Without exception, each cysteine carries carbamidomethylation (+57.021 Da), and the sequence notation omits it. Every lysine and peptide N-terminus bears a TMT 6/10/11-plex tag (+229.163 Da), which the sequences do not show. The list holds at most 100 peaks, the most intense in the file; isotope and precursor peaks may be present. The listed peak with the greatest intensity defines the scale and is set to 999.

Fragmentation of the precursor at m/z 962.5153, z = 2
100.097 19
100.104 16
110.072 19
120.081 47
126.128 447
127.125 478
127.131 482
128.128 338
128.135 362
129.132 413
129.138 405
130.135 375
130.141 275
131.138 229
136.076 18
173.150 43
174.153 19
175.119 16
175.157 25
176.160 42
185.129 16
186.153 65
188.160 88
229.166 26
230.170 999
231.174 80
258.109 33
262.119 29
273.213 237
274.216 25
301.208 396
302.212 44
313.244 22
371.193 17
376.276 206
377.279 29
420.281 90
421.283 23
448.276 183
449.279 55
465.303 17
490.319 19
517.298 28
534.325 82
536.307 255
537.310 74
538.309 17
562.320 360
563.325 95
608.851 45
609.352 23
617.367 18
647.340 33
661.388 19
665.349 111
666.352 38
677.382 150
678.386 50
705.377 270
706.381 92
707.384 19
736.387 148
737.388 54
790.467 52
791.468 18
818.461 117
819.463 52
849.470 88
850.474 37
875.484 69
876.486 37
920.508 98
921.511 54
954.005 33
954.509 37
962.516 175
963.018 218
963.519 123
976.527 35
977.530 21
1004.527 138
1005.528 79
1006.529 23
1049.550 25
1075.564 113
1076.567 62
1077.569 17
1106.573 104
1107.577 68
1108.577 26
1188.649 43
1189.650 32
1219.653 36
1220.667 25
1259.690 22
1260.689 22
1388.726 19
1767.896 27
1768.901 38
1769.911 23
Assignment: AFNE[+14.0157]LGEALAECK [good]
Formula: C79[13C]8H140N18[15N]2O26S | Share of listed intensity explained: 94% | Backbone bonds with an ion: 12 of 12 | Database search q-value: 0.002 | From protein: Myosin-binding protein C, fast-type (Mybpc2, Q5XKE0) | Protein's organism: Mus musculus | Observed mass: 1923.016 Da | Residues whose order the peaks leave open: none
Peaks accounted for: [(120.08, "F immonium"), (126.13, "tag reporter"), (127.13, "tag reporter"), (127.13, "tag reporter"), (128.13, "tag reporter"), (128.14, "tag reporter"), (129.13, "tag reporter"), (129.14, "tag reporter"), (130.14, "tag reporter"), (130.14, "tag reporter"), (131.14, "tag reporter"), (185.13, "internal AL"), (230.17, "intact tag"), (231.17, "intact tag 13C"), (258.11, "internal NE[+14.0157]"), (262.12, "internal FN"), (273.21, "a1"), (274.22, "a1 13C"), (301.21, "b1"), (302.21, "b1 13C"), (371.19, "internal NE[+14.0157]L"), (376.28, "y1"), (377.28, "y1 13C"), (420.28, "a2"), (421.28, "a2 13C"), (448.28, "b2"), (449.28, "b2 13C"), (534.33, "a3"), (536.31, "y2"), (537.31, "y2 13C"), (538.31, "y2 13C2"), (562.32, "b3"), (563.33, "b3 13C"), (647.34, "y3-H2O"), (665.35, "y3"), (666.35, "y3 13C"), (677.38, "a4"), (678.39, "a4 13C"), (705.38, "b4"), (706.38, "b4 13C"), (707.38, "b4 13C2"), (736.39, "y4"), (737.39, "y4 13C"), (790.47, "a5"), (791.47, "a5 13C"), (818.46, "b5"), (819.46, "b5 13C"), (849.47, "y5"), (850.47, "y5 13C"), (875.48, "b6"), (876.49, "b6 13C"), (920.51, "y6"), (921.51, "y6 13C"), (954.01, "p-NH3++"), (954.51, "p-NH3++ 13C"), (962.52, "p++"), (963.02, "p++ 13C"), (963.52, "p++ 13C2"), (976.53, "a7"), (977.53, "a7 13C"), (1004.53, "b7"), (1005.53, "b7 13C"), (1006.53, "b7 13C2"), (1049.55, "y7"), (1075.56, "b8"), (1076.57, "b8 13C"), (1077.57, "b8 13C2"), (1106.57, "y8"), (1107.58, "y8 13C"), (1108.58, "y8 13C2"), (1188.65, "b9"), (1189.65, "b9 13C"), (1219.65, "y9"), (1220.67, "y9 13C"), (1259.69, "b10"), (1260.69, "b10 13C"), (1388.73, "b11")]

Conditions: The analysed material came from Mus musculus. Sample conditions: strain: C57BL/6 background; material: tibialis anterior muscle; health: mixed: healthy and Duchenne muscular dystrophy models; time: 16 weeks of age; multiplexed genotypes: wild type, mdx, mdx52 (3 mice each); fraction: IEF fraction 55. Protein digestion was performed with trypsin. Precursors were fragmented using HCD; instrument: Q Exactive.